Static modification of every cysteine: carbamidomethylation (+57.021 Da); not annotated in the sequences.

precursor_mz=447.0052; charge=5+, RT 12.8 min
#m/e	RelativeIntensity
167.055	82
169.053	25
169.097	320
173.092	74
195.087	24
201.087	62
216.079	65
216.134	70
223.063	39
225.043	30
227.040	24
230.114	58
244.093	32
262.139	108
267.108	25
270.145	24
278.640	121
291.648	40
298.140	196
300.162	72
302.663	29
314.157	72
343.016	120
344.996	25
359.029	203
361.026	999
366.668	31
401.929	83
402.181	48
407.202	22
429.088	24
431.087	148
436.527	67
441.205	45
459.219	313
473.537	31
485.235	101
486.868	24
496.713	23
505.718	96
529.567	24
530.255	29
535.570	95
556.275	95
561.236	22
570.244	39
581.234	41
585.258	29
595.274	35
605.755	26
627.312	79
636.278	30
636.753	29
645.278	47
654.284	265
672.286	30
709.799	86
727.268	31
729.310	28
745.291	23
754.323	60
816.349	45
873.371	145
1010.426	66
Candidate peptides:
1. SKQDPAPAEPAEHGSGSHGEDK: 0.99
Molecular formula: C91H139N29O37
Monoisotopic mass: 2229.9887 Da
Precursor mass error: +0.4 ppm
Explained intensity: 54%
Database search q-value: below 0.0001
From protein: Vacuolar protein sorting associated protein VTA1 (A0A068YAL4)
Residues: 189-210
Observed mass: 2229.990 Da
Residues the ladder does not order: S1-K2, Q3-D4, A8-E9, G19-E20, D21-K22
Peak assignments: internal-PA 169.097; internal-AE-CO 173.092; internal-HG 195.087; internal-AE 201.087; b2 216.134; b4++ 230.114; internal-QD 244.093; y2 262.139; internal-EH 267.108; b5++ 278.640; internal-PAE 298.140; b6++ 314.157; y13+++ 436.527; b4-H2O 441.205; b4 459.219; y10-H2O++ 496.713; y10++ 505.718; y16+++ 535.570; b5 556.275; y11-H2O++ 561.236; y11++ 570.244; y5 585.258; b18+++ 595.274; y12++ 605.755; b6 627.312; y13-H2O++ 645.278; y13++ 654.284; y6 672.286; y14-H2O++ 709.799; y7 729.310; y15++ 754.323; y8 816.349; y9 873.371; y10 1010.426

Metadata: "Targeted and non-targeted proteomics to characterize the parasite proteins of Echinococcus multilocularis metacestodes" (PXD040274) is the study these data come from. The analysed material came from Echinococcus multilocularis. The protein sample was treated with trypsin for digestion. Which fragmentation method? HCD.